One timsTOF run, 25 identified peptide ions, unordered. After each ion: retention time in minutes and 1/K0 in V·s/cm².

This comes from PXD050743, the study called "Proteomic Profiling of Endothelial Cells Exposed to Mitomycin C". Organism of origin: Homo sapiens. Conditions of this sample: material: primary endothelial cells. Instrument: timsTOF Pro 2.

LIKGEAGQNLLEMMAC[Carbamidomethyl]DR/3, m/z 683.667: 44.5 min, 1/K0 0.858
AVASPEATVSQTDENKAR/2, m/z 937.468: 10.9 min, 1/K0 1.177
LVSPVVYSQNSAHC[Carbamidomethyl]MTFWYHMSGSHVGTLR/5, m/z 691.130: 45.6 min, 1/K0 0.915
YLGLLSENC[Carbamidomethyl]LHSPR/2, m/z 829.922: 32.9 min, 1/K0 1.137
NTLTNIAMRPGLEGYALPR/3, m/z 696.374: 43.5 min, 1/K0 0.954
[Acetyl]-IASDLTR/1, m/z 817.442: 11.9 min, 1/K0 1.113
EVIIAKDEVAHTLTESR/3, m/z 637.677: 25.1 min, 1/K0 0.902
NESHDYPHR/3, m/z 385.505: 5.5 min, 1/K0 0.683
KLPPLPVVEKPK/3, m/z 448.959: 24.5 min, 1/K0 0.771
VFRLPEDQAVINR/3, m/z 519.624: 29.1 min, 1/K0 0.780
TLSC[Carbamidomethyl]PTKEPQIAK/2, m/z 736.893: 12.9 min, 1/K0 1.029
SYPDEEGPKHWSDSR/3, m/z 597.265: 11.2 min, 1/K0 0.817
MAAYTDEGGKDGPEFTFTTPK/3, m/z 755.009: 32.3 min, 1/K0 0.905
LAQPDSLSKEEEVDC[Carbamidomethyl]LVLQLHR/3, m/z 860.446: 43.0 min, 1/K0 1.077
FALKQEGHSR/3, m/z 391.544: 7.5 min, 1/K0 0.723
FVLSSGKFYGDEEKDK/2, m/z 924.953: 22.0 min, 1/K0 1.153
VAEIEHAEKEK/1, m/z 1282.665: 6.6 min, 1/K0 1.542
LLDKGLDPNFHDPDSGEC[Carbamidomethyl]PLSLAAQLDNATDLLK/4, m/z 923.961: 59.5 min, 1/K0 1.111
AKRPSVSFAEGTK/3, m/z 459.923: 9.9 min, 1/K0 0.810
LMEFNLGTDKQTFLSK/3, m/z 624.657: 43.2 min, 1/K0 0.832
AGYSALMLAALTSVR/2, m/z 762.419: 58.8 min, 1/K0 1.100
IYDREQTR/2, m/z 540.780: 6.0 min, 1/K0 0.870
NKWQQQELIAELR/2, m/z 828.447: 32.2 min, 1/K0 1.060
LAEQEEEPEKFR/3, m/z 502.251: 12.1 min, 1/K0 0.818
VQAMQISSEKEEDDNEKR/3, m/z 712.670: 9.7 min, 1/K0 0.930